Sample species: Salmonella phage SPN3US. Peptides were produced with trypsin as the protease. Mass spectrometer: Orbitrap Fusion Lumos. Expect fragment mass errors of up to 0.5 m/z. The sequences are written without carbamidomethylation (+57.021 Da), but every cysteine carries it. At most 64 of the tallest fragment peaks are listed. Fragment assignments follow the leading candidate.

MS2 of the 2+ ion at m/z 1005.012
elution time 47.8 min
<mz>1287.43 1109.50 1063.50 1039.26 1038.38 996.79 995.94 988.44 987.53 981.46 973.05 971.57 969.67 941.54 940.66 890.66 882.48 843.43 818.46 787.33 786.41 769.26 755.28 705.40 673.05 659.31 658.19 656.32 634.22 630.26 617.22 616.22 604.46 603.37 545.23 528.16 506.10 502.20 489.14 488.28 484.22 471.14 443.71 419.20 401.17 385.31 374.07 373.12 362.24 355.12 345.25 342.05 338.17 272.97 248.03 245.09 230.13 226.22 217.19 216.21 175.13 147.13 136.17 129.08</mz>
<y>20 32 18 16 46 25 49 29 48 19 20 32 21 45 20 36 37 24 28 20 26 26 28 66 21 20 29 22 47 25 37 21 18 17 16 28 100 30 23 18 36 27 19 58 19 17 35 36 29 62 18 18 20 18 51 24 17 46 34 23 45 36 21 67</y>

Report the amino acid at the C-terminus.
K = lysine.

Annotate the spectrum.
y1 +K (147.13); y2 +T (248.03); y3 +N (362.24); y4 +G (419.20); y5 +S (506.10); y6 +Q (634.22); y7 +A (705.40); y8 +L (818.46); y9 +Y (981.46); y10 +G (1038.38); y11 +A (1109.50); b2 +KP (226.22); b3 +F (373.12); b4 +E (502.20); b6 +GN (673.05); b7 +L (786.41); b9 +NA (971.57); y1-H2O (129.08); y2-H2O (230.13); y4-H2O (401.17); y5-H2O (488.28); y5-NH3 (489.14); y6-H2O (616.22); b3-H2O (355.12); b4-H2O (484.22); b6-NH3 (656.32); b7-NH3 (769.26); b8-H2O (882.48); a3 (345.25); precursor-H2O^2+ (995.94); imm Y (136.17); y10 iso1 (1039.26)

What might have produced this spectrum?
KPFEGNLNAGYLAQSGNTK
Match probability: 99%

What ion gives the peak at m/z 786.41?
m/z 786.41 represents b7, namely the first 7 residues (KPFEGNL), charge 1+.

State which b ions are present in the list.
b2, b3, b4, b6, b7 and b9.

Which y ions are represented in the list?
y1, y2, y3, y4, y5, y6, y7, y8, y9, y10 and y11.

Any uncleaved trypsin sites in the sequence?
Missed cleavages: none.